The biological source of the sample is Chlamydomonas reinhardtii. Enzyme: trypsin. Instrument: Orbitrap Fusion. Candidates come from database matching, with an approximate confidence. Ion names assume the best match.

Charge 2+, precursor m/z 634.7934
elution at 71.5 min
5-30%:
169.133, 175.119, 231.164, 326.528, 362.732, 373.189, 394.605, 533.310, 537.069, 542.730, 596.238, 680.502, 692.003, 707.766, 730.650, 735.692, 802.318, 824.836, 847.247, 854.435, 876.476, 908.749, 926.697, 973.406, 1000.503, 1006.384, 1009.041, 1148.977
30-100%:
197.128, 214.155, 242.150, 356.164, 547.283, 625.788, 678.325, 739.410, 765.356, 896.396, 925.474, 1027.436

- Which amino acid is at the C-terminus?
  Arginine, symbol R.

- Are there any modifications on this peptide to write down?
  No modifications to list.

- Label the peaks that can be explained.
  175.12: y1 +R
547.28: y5
678.33: y6 +M
765.36: y7 +S
896.40: y8 +M
1027.44: y9 +M
242.15: b2 +QL
373.19: b3 +M
356.16: b3-NH3
214.16: a2
625.79: precursor-H2O++

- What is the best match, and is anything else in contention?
  QLMMSMAEATR
P(correct): 99%
Lower-ranked matches: none in contention

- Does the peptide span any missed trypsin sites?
  No.

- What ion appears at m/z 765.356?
  m/z 765.356 is y7: the last 7 residues (SMAEATR), charge 1+.

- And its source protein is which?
  Sedoheptulose-1,7-bisphosphatase, chloroplastic (SBPase, A8IRK4), residues 94 to 104 (shared; other genes: 1).

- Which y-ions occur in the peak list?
  y1, y5, y6, y7, y8 and y9.